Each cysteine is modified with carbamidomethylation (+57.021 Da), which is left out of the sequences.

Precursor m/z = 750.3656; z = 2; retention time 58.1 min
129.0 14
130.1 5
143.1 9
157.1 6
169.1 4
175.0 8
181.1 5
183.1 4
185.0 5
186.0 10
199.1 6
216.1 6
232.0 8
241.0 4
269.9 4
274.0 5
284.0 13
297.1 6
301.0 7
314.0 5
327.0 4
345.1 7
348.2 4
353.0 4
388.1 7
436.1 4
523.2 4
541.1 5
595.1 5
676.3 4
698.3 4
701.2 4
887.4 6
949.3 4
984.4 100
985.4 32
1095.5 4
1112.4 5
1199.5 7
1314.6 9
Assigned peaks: 157.1 -> y1-H2O; 169.1 -> b2-NH3; 175.0 -> y1; 186.0 -> b2; 232.0 -> y2; 284.0 -> b3-NH3; 301.0 -> b3; 345.1 -> y3; 388.1 -> b4; 595.1 -> b6-H2O; 701.2 -> y6; 887.4 -> y7; 984.4 -> y8; 985.4 -> y8 isotope; 1095.5 -> y9-NH3; 1112.4 -> y9; 1199.5 -> y10; 1314.6 -> y11
Peptide call: GQDSQPWEQVLGR, 0.99
Modifications: none
Formula: C64H98N20O22
Calculated mass: 1498.7165 Da
Precursor error: +0.1 ppm
Cleavages seen: 9 of 12
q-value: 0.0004
Order not shown by the fragments: G1-Q2, E8-V10

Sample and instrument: Cleavage enzyme: trypsin. Fragmentation used: HCD. Fragment tolerance: 0.5 m/z.